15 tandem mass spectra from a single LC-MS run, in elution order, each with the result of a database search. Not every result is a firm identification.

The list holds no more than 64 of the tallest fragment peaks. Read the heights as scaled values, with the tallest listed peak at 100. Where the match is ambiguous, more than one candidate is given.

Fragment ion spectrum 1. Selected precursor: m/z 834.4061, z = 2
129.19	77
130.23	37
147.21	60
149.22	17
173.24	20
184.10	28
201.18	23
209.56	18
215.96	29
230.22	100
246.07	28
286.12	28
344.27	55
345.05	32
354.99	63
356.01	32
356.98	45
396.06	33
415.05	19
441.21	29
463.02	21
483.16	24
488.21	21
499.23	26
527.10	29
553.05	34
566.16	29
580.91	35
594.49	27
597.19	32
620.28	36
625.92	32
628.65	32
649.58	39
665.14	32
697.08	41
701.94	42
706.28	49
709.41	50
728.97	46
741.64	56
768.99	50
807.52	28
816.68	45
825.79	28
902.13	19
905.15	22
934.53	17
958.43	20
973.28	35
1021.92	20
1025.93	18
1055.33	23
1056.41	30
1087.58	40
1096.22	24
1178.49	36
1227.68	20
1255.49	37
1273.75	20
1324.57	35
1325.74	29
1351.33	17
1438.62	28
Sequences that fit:
* TKNPNGPTYNVSIC(diox)K | probable
Mass error: -0.5 ppm
Ion assignments: 147.21 y1+ +K, 1056.41 y9+, 1227.68 y11+ +NG, 1324.57 y12+ +P, 1438.62 y13+ +N, 230.22 b2+ +TK, 344.27 b3+ +N, 441.21 b4+ +P, 709.41 b7+ +NGP, 1087.58 b10+ +TYN, 1273.75 b12+ +VS, 129.19 y1-H2O+, 825.79 precursor-H2O++, 1325.74 y12+ M+1

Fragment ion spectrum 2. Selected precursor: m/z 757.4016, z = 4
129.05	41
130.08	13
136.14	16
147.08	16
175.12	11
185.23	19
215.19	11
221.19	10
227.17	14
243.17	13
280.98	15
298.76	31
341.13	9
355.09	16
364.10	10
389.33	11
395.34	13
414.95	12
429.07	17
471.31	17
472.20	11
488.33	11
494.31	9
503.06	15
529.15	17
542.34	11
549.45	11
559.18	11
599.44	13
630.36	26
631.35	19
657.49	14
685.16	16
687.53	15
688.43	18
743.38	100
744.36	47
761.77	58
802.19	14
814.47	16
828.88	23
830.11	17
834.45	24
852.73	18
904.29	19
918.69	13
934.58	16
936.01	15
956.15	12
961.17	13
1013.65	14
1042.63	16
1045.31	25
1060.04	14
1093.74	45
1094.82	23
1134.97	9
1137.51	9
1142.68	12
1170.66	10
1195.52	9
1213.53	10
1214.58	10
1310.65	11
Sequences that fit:
* SSSRVLLPPGGGSNISFGVGEAQTQQPARK isolated at M+1 | probable
* SSSRVLLPPGGGSN(deam)ISFGVGEAQTQQPARK | outside chance
Deamidation and a 13C precursor both add about 1 Da.
Ion assignments, taking the likeliest candidate: 147.08 y1+ +K, 471.31 y4+ +PAR, 599.44 y5+ +Q, 414.95 y7++ +TQ, 1213.53 y11+, 1045.31 y21++, 1093.74 y22++ +P, 761.77 y23+++ +P, 175.12 b2+ +SS, 630.36 b6+, 743.38 b7+ +L, 828.88 b17++, 1214.58 b25++, 129.05 y1-H2O+, 744.36 b7+ M+1

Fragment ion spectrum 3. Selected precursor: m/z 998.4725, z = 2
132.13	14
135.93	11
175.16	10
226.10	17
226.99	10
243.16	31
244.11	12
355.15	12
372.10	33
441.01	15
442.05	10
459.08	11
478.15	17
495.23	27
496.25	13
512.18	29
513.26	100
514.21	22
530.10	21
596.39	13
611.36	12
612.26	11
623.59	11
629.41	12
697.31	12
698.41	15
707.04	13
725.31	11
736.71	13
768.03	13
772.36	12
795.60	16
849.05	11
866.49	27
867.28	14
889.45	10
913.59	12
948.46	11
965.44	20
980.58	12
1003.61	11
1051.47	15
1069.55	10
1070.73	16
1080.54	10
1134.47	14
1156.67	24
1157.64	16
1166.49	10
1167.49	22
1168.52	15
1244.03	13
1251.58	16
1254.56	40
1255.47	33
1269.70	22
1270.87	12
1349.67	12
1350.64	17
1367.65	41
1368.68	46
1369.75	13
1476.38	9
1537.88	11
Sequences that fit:
* NQESAVLSSDVATT(ph)PLQR | probable
* NQESAVLSSDVAT(ph)TPLQR | outside chance
The site of the modification is ambiguous.
Mass error: -0.3 ppm
Ion assignments, taking the likeliest candidate: 175.16 y1+ +R, 513.26 y4+ +PLQ, 866.49 y7+ +ATT(ph), 965.44 y8+ +V, 1080.54 y9+ +D, 1167.49 y10+ +S, 1254.56 y11+ +S, 1367.65 y12+ +L, 1537.88 y14+ +AV, 243.16 b2+ +NQ, 372.10 b3+ +E, 459.08 b4+ +S, 530.10 b5+ +A, 495.23 y4-H2O+, 596.39 y5-H3PO4+, 697.31 y6-H3PO4+, 948.46 y8-NH3+, 1069.55 y10-H3PO4+, 1156.67 y11-H3PO4+, 1269.70 y12-H3PO4+, 1350.64 y12-NH3+, 1368.68 y13-H3PO4+, 226.10 b2-NH3+, 355.15 b3-NH3+, 512.18 b5-H2O+, 725.31 b7-NH3+, 514.21 y4+ M+1, 1157.64 y11-H3PO4+ M+1, 1168.52 y10+ M+1, 1255.47 y11+ M+1, 1270.87 y12-H3PO4+ M+1, 1369.75 y13-H3PO4+ M+1

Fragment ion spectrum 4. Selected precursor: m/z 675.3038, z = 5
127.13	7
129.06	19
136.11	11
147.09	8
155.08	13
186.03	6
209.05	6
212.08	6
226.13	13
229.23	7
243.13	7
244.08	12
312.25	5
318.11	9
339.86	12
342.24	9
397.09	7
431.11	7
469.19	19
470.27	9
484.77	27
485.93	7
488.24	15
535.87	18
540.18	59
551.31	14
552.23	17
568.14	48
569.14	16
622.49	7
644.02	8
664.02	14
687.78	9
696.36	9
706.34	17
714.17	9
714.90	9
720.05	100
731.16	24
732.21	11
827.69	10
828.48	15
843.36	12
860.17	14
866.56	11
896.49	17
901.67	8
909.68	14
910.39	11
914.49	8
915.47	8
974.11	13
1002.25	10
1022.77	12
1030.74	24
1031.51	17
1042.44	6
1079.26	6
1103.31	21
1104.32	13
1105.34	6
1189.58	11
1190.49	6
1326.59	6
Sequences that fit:
* SGNADVYENEIPGGQYTNLHFQAHSMGLGNK and an aluminium ion in place of three protons (+23.958 Da), position not fixed by the fragments | probable
Ion assignments: 147.09 y1+ +K, 318.11 y3+ +GN, 431.11 y4+ +L, 488.24 y5+ +G, 706.34 y7+ +SM, 843.36 y8+ +H, 914.49 y9+ +A, 1042.44 y10+ +Q, 1189.58 y11+ +F, 1326.59 y12+ +H, 664.02 y12++, 827.69 y15++ +TNL, 909.68 y16++ +Y, 1002.25 y18++ +GQ, 1030.74 y19++ +G, 1079.26 y20++ +P, 720.05 y20+++, 469.19 b5+, 568.14 b6+ +V, 731.16 b7+ +Y, 860.17 b8+ +E, 1103.31 b10+ +NE, 910.39 b17++, 129.06 y1-H2O+, 243.13 y2-H2O+, 244.08 y2-NH3+, 127.13 b2-H2O+, 540.18 a6+, 552.23 y15+++ or b10++, 136.11 immonium Y, 569.14 b6+ M+1, 732.21 b7+ M+1, 1104.32 b10+ M+1, 1190.49 y11+ M+1

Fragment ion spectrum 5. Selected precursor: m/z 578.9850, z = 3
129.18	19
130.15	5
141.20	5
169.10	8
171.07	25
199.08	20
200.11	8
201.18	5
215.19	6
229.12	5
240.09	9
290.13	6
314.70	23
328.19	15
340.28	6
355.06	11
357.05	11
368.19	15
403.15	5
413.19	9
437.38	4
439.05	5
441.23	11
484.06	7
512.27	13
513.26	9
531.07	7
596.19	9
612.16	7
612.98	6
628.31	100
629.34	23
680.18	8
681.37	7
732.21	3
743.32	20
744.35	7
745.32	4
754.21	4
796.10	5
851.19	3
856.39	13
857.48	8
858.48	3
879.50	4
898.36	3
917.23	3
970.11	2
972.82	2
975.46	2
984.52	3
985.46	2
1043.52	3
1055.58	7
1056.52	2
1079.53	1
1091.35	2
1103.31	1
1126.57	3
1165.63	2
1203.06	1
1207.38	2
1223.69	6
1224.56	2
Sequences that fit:
* VVEIAPAAQLDPQLRD | secure
Mass error: +1.1 ppm
Ion assignments: 290.13 y2+ +RD, 403.15 y3+ +L, 628.31 y5+ +PQ, 314.70 y5++, 743.32 y6+ +D, 856.39 y7+ +L, 984.52 y8+ +Q, 1055.58 y9+ +A, 1126.57 y10+ +A, 1223.69 y11+ +P, 199.08 b2+ +VV, 328.19 b3+ +E, 441.23 b4+ +I, 512.27 b5+ +A, 879.50 b9+, 171.07 a2+, 413.19 a4+, 629.34 y5+ M+1, 744.35 y6+ M+1, 857.48 y7+ M+1, 985.46 y8+ M+1, 1056.52 y9+ M+1, 1224.56 y11+ M+1

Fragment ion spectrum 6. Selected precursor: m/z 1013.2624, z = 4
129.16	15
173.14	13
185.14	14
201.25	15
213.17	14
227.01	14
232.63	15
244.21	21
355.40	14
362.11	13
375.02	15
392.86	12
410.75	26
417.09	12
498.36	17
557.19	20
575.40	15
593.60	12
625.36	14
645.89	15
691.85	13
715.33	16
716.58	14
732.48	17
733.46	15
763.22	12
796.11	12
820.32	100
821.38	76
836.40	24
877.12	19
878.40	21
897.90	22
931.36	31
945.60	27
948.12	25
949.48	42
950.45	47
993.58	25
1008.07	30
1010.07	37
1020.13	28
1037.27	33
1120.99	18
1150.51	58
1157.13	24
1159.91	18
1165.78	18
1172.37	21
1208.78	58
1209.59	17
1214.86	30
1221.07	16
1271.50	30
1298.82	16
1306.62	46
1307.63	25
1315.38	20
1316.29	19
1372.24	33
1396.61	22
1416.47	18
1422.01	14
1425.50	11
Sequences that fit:
* AKPYNPIITSNETLKLSDSPEQDSLVSTAEPPSFSASK isolated at M+1 | probable
Ion assignments: 820.32 y8+, 410.75 y8++, 949.48 y9+ +E, 1208.78 y12+ +STA, 1425.50 y27++, 392.86 b7++, 715.33 b13++, 993.58 b18++, 1037.27 b19++ +S, 691.85 b19+++, 1150.51 b21++ +PE, 1271.50 b23++ +QD, 1315.38 b24++ +S, 948.12 b26+++ +LV, 129.16 y1-H2O+, 557.19 b5-NH3+, 1306.62 b24-H2O++ or b24-NH3++, 1209.59 y12+ M+1

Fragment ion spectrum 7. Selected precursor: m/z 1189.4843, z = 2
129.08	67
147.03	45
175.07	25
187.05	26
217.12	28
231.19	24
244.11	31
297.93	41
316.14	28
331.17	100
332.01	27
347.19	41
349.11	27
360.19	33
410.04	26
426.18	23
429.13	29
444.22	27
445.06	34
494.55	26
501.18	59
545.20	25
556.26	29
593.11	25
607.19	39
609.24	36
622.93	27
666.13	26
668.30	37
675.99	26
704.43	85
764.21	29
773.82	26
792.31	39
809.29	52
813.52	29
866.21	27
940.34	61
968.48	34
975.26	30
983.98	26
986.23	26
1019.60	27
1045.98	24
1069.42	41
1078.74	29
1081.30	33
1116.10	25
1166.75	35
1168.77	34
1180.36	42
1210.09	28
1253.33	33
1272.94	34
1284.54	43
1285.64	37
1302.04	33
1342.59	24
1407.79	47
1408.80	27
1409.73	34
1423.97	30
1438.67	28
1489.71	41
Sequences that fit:
* VSEETNDDGFSQEMSLDEW(diox)K | probable
Mass error: +0.0 ppm
Ion assignments: 147.03 y1+ +K, 609.24 y4+ +DEW(diox), 809.29 y6+ +SL, 940.34 y7+ +M, 1069.42 y8+ +E, 1284.54 y10+ +SQ, 187.05 b2+ +VS, 316.14 b3+ +E, 445.06 b4+ +E, 129.08 y1-H2O+, 347.19 y2-H2O+, 792.31 y6-NH3+, 1180.36 precursor-H2O++, 1285.64 y10+ M+1

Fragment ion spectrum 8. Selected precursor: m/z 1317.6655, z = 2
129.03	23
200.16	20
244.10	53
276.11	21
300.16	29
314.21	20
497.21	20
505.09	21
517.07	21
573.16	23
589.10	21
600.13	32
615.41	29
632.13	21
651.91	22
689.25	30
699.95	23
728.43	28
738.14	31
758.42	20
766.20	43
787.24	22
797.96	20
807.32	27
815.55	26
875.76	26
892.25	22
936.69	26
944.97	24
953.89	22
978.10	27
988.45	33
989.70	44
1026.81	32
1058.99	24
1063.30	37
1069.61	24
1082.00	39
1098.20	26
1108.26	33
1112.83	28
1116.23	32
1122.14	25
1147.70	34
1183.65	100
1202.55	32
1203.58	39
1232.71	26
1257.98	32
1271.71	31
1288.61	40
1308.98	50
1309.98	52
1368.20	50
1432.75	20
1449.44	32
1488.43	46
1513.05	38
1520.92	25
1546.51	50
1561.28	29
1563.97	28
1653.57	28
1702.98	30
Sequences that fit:
* TGQDTEKDLGATAIATEEITAQLEK isolated at M+1 | favoured
Ion assignments: 276.11 y2+ +EK, 517.07 y4+ +QL, 689.25 y6+ +TA, 1232.71 y11+, 632.13 b6+, 988.45 b9+ +KDL, 1288.61 b13+, 1702.98 b17+, 1058.99 b21++, 129.03 y1-H2O+, 699.95 y13-H2O++, 615.41 b6-NH3+, 1308.98 precursor-NH3++

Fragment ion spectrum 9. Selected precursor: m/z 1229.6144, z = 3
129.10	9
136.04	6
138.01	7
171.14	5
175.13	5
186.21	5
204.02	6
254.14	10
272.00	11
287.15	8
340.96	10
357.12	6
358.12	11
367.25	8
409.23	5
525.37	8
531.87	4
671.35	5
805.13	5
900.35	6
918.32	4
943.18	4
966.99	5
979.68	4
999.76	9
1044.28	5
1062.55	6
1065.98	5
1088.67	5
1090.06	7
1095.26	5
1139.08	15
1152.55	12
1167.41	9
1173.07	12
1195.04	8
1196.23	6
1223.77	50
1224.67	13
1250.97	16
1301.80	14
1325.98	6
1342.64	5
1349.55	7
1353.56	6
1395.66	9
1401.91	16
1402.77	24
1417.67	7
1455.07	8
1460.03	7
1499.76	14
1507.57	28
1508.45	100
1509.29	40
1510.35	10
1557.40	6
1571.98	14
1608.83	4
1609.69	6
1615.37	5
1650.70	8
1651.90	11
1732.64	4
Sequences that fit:
* VATIGTKPDSNTPVYQESYERM(diox)EALVTELKER | outside chance
Ion assignments: 175.13 y1+ +R, 1402.77 y23++, 1508.45 y25++ +PD, 1651.90 y28++ +GTK, 1173.07 y30+++ +TI, 171.14 b2+ +VA, 272.00 b3+ +T, 671.35 b7+, 1250.97 b22++, 1507.57 b27++, 1571.98 b28++ +E, 287.15 y2-NH3+, 1499.76 y25-H2O++, 254.14 b3-H2O+, 367.25 b4-H2O+, 525.37 b6-H2O+, 1223.77 precursor-H2O+++, 136.04 immonium Y

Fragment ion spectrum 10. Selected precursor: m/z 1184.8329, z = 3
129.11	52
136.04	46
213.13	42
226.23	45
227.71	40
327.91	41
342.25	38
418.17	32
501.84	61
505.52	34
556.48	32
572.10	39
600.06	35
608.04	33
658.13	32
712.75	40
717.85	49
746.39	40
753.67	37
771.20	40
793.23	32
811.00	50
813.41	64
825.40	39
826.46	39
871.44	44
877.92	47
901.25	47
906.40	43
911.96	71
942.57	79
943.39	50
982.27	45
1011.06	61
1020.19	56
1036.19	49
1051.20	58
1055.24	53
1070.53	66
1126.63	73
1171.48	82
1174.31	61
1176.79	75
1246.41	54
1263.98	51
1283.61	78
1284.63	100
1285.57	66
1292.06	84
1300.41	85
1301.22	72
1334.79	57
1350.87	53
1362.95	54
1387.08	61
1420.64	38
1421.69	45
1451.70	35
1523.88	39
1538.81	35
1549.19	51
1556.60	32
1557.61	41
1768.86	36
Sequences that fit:
* HSDTQELDEEVSADLPDEEELTEDDVDDSFK isolated at M+1 | uncertain
Ion assignments: 825.40 y7+, 1070.53 b19++, 1421.69 b25++, 129.11 y1-H2O+, 1283.61 y11+ or b11+, 1556.60 b14+ or y27++

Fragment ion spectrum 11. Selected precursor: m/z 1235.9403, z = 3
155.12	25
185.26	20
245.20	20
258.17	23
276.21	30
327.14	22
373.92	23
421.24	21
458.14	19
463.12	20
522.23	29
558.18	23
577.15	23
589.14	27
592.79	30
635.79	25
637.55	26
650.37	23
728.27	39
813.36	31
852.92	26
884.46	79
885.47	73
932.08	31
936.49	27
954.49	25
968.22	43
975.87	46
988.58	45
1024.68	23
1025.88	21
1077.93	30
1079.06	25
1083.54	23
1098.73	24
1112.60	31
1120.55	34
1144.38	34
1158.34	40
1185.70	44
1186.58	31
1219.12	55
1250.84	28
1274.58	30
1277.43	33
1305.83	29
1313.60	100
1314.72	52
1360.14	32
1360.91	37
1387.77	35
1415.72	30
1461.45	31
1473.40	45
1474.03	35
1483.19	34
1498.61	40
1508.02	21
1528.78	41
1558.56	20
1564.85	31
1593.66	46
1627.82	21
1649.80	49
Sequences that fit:
* GPFTADSHQN(deam)FALSFQLTDVNTGASLTPHQTFVR | uncertain
* GPFTADSHQ(deam)NFALSFQLTDVNTGASLTPHQTFVR | outside chance
* GPFTADSHQNFALSFQLTDVNTGASLTPHQTFVR isolated at M+1 | outside chance
Deamidation and a 13C precursor both add about 1 Da.
Ion assignments, taking the likeliest candidate: 421.24 y3+ +FVR, 522.23 y4+ +T, 650.37 y5+ +Q, 884.46 y7+ +PH, 1098.73 y9+ +LT, 1185.70 y10+ +S, 1313.60 y12+ +GA, 1528.78 y14+ +NT, 1627.82 y15+ +V, 155.12 b2+ +GP, 589.14 b6+, 813.36 b8+ +SH, 1274.58 b12+, 1387.77 b13+ +L, 932.08 b17++, 1360.91 b26++, 1186.58 y10+ M+1, 1314.72 y12+ M+1

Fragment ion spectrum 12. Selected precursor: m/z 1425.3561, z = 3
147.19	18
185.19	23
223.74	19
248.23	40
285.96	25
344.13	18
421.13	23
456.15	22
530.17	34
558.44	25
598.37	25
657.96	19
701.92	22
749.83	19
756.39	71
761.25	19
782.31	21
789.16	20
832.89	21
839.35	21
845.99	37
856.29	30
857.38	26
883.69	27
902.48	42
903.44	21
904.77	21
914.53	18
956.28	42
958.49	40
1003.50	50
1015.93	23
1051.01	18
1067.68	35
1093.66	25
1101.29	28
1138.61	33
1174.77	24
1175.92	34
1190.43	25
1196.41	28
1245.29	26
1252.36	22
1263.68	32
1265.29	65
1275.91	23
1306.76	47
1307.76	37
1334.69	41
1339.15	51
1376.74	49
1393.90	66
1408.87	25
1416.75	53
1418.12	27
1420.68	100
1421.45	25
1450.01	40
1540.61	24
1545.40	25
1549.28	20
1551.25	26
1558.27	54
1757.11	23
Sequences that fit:
* TNRGEVVTTYGELQGTTWNGGSGSNTNVELFTSLDEPLTK isolated at M+1 | favoured
* TNRGEVVTTYGELQGTTWN(deam)GGSGSNTNVELFTSLDEPLTK | outside chance
Deamidation and a 13C precursor both add about 1 Da.
Ion assignments, taking the likeliest candidate: 147.19 y1+ +K, 248.23 y2+ +T, 902.48 y8+, 1003.50 y9+ +T, 1263.68 y11+ +LF, 756.39 b7+, 958.49 b9+ +TT, 1420.68 b13+, 904.77 b17++, 839.35 b8-H2O+, 1174.77 b23-H2O++, 344.13 a3+ or y3-NH3+, 1334.69 y25++ or b26++, 903.44 y8+ M+1

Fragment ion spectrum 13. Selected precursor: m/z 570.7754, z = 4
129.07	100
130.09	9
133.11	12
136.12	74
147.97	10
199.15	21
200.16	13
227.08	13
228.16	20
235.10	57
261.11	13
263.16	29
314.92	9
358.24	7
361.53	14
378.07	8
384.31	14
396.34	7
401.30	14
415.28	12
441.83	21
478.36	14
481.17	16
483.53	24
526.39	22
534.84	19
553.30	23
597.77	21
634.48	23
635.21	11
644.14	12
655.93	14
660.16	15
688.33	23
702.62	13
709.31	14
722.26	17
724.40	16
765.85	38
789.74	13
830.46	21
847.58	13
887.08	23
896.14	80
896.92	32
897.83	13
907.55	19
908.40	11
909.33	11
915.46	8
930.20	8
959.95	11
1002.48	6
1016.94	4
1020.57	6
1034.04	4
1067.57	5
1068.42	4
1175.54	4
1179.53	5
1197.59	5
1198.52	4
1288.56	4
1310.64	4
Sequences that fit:
* VYVKPDMHLEGEDLLLEIE with a calcium ion in place of two protons (+37.947 Da); the site is not settled | probable
Ion assignments: 147.97 y1+ +E, 261.11 y2+ +I, 1197.59 y10+, 1310.64 y11+ +L, 724.40 y12++ +H, 789.74 y13++ +M, 847.58 y14++ +D, 896.14 y15++ +P, 959.95 y16++ +K, 263.16 b2+ +VY, 635.21 b11++, 1179.53 y10-H2O+, 887.08 y15-H2O++, 597.77 b10-H2O++, 235.10 a2+, 136.12 immonium Y, 1198.52 y10+ M+1

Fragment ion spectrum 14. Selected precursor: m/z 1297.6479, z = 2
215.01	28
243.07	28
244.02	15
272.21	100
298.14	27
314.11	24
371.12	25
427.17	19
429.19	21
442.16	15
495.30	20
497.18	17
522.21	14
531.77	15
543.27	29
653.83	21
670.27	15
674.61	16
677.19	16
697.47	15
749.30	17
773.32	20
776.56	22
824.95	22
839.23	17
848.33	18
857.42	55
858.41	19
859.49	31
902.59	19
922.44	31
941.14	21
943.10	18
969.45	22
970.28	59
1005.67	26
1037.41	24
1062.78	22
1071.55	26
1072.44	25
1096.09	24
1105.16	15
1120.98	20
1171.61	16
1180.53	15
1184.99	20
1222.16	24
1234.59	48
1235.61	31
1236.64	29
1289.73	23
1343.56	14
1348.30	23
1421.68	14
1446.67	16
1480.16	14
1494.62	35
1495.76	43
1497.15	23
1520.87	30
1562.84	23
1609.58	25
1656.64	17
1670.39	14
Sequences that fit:
* EIAVGNSEGEIFIYDVGEQTAVPR isolated at M+1 | probable
Ion assignments: 272.21 y2+ +PR, 371.12 y3+ +V, 442.16 y4+ +A, 543.27 y5+ +T, 857.42 y8+ +GEQ, 1071.55 y10+ +DV, 1234.59 y11+ +Y, 1494.62 y13+ +FI, 1005.67 y18++, 243.07 b2+ +EI, 314.11 b3+ +A, 969.45 b10-NH3+, 215.01 a2+, 858.41 y8+ M+1, 1235.61 y11+ M+1

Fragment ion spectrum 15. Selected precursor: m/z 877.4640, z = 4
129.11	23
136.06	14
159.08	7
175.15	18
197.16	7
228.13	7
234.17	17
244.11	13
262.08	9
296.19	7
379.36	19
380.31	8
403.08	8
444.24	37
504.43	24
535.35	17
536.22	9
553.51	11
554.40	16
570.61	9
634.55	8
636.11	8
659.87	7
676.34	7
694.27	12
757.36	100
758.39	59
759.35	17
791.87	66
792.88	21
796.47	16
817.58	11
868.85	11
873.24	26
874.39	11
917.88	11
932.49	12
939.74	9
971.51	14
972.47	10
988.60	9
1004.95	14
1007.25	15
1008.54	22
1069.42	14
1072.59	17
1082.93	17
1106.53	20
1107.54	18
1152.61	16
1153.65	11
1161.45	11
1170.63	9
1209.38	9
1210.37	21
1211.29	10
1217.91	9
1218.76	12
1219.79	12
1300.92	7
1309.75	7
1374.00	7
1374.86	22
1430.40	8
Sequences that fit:
* NFDEILRVVDSLQLTAVHNVATPVDWKPGDR isolated at M+2 | probable
Ion assignments: 175.15 y1+ +R, 444.24 y4+ +PGD, 758.39 y6+ +WK, 972.47 y8+ +VD, 1069.42 y9+ +P, 1170.63 y10+ +T, 796.47 y14++, 988.60 y18++, 262.08 b2+ +NF, 1082.93 b19++, 1218.76 b22++ +VAT, 1072.59 b29+++, 554.40 y5-H2O+, 244.11 b2-H2O+, 234.17 a2+, 1152.61 y21++ or y10-H2O+, 1210.37 y22++ or b22-NH3++, 159.08 immonium W, 759.35 y6+ M+1

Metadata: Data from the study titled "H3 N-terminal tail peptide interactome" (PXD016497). organism=Xenopus laevis. Sample conditions: material: egg extract; extract: biotinylated H3.3 N-terminal tail peptide pull-down, streptavidin beads. Protein cleavage by trypsin. Fragmentation by HCD; spectra measured on Orbitrap Fusion. Low-resolution MS/MS; allow 0.5 m/z on fragment masses.